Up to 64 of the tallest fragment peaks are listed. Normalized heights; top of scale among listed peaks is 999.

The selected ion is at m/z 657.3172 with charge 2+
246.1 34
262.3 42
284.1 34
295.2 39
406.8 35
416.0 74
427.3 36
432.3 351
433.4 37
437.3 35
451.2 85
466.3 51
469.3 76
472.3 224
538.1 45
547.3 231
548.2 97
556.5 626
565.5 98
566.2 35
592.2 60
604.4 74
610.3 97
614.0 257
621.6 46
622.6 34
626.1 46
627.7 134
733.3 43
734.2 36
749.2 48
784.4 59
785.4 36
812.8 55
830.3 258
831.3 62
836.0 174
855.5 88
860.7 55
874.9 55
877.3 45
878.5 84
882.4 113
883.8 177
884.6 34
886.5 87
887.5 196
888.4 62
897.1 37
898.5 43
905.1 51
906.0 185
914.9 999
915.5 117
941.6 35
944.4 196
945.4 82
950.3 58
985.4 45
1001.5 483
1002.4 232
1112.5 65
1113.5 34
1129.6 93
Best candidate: SPQGGGPWDSVAR
Confidence: 99%
Mods: none; Error: +2.9 ppm; Share of listed intensity explained: 49%; Bond coverage: 9 of 12; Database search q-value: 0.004; Protein: Advanced glycosylation end product-specific receptor (AGER, Q15109); Taxon: Homo sapiens; Observed mass: 1312.620 Da; Termini: one end was not made by the enzyme; Stretches of unproven order: P7-W8, S10-V11, A12-R13
Peak labels: y2 (246.1), y4 (432.3), y5 (547.3), y7 (830.3), y8 (887.5), y9 (944.4), y10 (1001.5), y11 (1129.6), y11^2+ (565.5), y12^2+ (614.0), b5 (427.3), b9 (882.4), y11-17 (1112.5), y11-18^2+ (556.5), b3-18 (295.2), b6-18 (466.3), y4 M+1 (433.4), y5 M+1 (548.2), y7 M+1 (831.3), y8 M+1 (888.4), y9 M+1 (945.4), y10 M+1 (1002.4), y11-17 M+1 (1113.5)

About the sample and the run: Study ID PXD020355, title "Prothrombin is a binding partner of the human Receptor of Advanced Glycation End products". Species: Homo sapiens. The sample: material: plasma; extract: pull-down eluate, SDS-PAGE gel band, trypsin and chymotrypsin in-gel digest; fraction: gel spot 14. The protein sample was treated with chymotrypsin for digestion. The fragmentation method was CID, and the measurements were made on LTQ Orbitrap. Fragment tolerance: 0.5 m/z.